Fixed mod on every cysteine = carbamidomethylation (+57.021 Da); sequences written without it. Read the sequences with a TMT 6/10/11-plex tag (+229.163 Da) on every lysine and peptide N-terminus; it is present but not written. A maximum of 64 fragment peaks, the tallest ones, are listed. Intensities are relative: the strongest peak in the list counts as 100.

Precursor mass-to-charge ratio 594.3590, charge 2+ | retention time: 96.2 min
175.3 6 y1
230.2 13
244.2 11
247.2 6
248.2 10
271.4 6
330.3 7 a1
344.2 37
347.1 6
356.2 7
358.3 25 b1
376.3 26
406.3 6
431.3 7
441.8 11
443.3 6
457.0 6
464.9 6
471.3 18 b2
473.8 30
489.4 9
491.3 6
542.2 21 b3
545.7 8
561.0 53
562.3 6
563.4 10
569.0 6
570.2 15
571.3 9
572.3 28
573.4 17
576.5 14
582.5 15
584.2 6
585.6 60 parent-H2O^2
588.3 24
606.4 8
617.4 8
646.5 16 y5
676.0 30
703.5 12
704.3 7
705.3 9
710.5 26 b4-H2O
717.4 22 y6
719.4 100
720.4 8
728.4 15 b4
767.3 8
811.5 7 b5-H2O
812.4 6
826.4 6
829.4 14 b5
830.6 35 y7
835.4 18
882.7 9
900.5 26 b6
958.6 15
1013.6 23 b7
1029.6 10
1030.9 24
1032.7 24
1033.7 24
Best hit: QLAWTALR
Certainty: 99%
Elemental formula: C52[13C]4H91N14[15N]O13 | Matched intensity: 30% | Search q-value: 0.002 | Source protein: Palmitoyltransferase (PAPYR_4194, A0ABQ8UQ12) | Observed mass: 1186.703 Da

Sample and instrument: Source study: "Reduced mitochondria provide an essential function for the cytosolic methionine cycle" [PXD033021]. Organism of origin: Paratrimastix pyriformis. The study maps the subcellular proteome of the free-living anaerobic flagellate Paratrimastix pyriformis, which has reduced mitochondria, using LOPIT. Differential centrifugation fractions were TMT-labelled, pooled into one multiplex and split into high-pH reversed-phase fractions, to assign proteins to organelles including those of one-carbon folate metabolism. The sample: material: cells; tmt channels: differential centrifugation subcellular fractions (LOPIT). The peptides come from proteins digested with trypsin. Mass spectrometer: Orbitrap Fusion. Fragmentation method: CID. Fragment masses are of low resolution, good to about 0.5 m/z.